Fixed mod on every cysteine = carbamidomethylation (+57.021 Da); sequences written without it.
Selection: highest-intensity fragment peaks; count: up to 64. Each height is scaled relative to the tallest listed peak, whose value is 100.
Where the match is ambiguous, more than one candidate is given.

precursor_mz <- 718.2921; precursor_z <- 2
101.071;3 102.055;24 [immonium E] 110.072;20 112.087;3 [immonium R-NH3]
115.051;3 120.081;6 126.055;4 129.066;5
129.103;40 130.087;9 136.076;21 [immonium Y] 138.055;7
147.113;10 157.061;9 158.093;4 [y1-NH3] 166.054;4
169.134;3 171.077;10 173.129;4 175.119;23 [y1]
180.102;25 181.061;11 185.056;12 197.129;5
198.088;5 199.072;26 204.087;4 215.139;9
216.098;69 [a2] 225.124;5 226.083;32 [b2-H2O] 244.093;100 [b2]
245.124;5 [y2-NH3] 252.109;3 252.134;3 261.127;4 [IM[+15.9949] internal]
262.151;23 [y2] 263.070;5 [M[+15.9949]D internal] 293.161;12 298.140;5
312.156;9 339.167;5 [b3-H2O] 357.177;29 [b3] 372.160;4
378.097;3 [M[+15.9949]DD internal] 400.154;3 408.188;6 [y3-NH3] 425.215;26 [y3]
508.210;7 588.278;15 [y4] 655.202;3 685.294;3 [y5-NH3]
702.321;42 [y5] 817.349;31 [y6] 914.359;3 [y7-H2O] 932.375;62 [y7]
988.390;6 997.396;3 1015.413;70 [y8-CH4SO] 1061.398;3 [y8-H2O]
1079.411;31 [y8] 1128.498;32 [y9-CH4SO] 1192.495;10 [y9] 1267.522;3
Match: NEIM[+15.9949]DDNYYSR
Confidence in the match: very strong
Mods: oxidation on M4
Share of listed intensity explained: 70%
Cleavages seen: 9 of 10
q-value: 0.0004
Source protein: Plasmodium RESA N-terminal domain-containing protein (PF3D7_0831400, C0H4Z7)
Protein's organism: Plasmodium falciparum
Measured neutral mass: 1434.570 Da
Stretches of unproven order: N1-E2

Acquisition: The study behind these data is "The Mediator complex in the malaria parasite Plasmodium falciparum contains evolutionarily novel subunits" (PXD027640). Sample origin: Plasmodium falciparum 3D7. The sample: strain: 3D7; genotype: PfMed31 HA-tagged; treatment: bait: PfMed31-HA. Digestion of the proteins employed trypsin. For these measurements the instrument was Q Exactive.